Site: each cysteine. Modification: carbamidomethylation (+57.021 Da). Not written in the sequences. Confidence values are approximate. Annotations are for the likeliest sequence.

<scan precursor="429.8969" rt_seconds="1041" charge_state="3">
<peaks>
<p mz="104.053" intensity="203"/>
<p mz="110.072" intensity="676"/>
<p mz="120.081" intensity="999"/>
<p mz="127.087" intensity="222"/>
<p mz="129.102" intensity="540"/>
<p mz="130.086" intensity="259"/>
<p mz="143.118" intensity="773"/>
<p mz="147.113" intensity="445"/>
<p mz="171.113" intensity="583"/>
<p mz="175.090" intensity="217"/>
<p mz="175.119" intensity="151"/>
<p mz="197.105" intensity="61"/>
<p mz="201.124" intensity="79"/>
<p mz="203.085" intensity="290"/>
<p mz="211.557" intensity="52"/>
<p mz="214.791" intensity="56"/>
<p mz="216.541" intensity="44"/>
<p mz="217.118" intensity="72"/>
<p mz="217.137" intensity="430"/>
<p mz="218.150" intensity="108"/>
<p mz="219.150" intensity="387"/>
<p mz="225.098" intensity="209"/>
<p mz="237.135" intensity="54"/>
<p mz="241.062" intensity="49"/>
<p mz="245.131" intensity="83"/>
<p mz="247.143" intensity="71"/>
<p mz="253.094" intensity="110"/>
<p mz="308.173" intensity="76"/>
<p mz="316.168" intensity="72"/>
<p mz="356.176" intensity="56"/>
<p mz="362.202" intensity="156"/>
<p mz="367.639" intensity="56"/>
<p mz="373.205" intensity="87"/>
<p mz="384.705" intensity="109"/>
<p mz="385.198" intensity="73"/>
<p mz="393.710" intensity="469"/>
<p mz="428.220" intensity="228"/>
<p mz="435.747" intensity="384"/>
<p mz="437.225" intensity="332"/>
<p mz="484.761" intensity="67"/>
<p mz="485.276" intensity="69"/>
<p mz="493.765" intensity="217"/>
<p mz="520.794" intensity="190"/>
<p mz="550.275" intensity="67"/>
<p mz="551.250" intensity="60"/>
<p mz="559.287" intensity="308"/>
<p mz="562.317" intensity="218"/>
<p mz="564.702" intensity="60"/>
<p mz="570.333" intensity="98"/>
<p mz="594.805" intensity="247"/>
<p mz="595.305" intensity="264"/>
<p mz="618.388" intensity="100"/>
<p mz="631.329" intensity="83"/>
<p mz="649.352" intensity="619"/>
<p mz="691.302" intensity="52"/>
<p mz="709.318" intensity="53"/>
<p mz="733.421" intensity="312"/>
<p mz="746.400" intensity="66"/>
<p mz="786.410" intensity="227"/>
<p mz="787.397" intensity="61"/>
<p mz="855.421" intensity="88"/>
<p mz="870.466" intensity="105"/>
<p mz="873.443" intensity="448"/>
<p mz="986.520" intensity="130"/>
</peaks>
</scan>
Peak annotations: [(147.113, "y1"), (218.150, "y2"), (362.202, "y4"), (562.317, "y6"), (649.352, "y7"), (786.410, "y8"), (393.710, "y8(2+)"), (873.443, "y9"), (437.225, "y9(2+)"), (986.520, "y10"), (493.765, "y10(2+)"), (559.287, "y11(2+)"), (594.805, "y12(2+)"), (171.113, "b2"), (129.102, "y1-H2O"), (130.086, "y1-NH3"), (201.124, "y2-NH3"), (384.705, "y8-H2O(2+)"), (385.198, "y8-NH3(2+)"), (428.220, "y9-H2O(2+)"), (484.761, "y10-H2O(2+)"), (143.118, "a2"), (175.090, "internal-AM-CO"), (197.105, "internal-SH-CO"), (203.085, "internal-AM"), (217.137, "internal-ML-CO"), (225.098, "internal-SH"), (245.131, "internal-ML"), (316.168, "internal-AML"), (104.053, "Imm-M"), (110.072, "Imm-H"), (595.305, "y12(2+) isotope")]
First choice: VAMLSHSTVGSAK, confident
Elemental formula: C54H94N16O18S; Explained intensity: 68%; Bond coverage: 10 of 12; Source protein: Phosphate acetyltransferase (pta, B0M9X1); Location: 204-216; Organism: Anaerostipes caccae

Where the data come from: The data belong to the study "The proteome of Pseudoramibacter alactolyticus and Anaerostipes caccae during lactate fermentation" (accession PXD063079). The study's record names Anaerostipes caccae and Pseudoramibacter alactolyticus. Experimental condition: material: cells; time: mid-exponential phase. Proteins were subjected to digestion with trypsin. Note that the data were acquired on Q Exactive with HCD fragmentation.